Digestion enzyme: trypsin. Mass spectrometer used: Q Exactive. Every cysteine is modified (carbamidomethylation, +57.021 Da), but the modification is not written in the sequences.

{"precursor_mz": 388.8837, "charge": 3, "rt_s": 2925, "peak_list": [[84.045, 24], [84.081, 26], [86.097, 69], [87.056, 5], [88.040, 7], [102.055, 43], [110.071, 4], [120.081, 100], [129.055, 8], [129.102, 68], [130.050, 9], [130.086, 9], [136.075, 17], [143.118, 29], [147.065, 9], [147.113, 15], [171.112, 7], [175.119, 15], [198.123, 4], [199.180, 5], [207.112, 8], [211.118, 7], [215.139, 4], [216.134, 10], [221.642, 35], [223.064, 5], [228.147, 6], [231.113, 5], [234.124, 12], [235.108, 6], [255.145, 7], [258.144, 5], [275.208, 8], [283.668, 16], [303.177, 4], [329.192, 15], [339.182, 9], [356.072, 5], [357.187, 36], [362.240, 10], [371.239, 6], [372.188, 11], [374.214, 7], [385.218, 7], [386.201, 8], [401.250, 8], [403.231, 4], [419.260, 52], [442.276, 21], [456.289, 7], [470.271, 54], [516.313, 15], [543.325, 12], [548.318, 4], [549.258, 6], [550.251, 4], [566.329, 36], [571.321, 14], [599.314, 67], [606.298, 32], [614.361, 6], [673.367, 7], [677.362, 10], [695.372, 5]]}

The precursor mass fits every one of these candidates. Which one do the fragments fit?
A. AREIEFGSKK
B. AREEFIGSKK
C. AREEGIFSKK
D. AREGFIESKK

Option: A; peptide: AREIEFGSKK. Ion types: b and y; matched: 11 for A, 6 for B, 5 for C and 5 for D.

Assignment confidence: 0.99
Interpreted peaks:
- imm. E-H2O, 84.045
- imm. K-NH3, 84.081
- imm. L/I, 86.097
- imm. E, 102.055
- imm. F, 120.081
- y1-H2O+, 129.102
- y1-NH3+, 130.086
- y1+, 147.113
- int. SK-H2O, 198.123
- b2-NH3+, 211.118
- int. SK, 216.134
- b2+, 228.147
- y2+, 275.208
- y5++, 283.668
- a3+, 329.192
- b3+, 357.187
- y3+, 362.240
- y4-H2O+, 401.250
- y4+, 419.260
- a4+, 442.276
- b4+, 470.271
- y5-H2O+, 548.318
- y5+, 566.329
- a5+, 571.321
- b5+, 599.314
- y6-H2O+, 677.362
- y6+, 695.372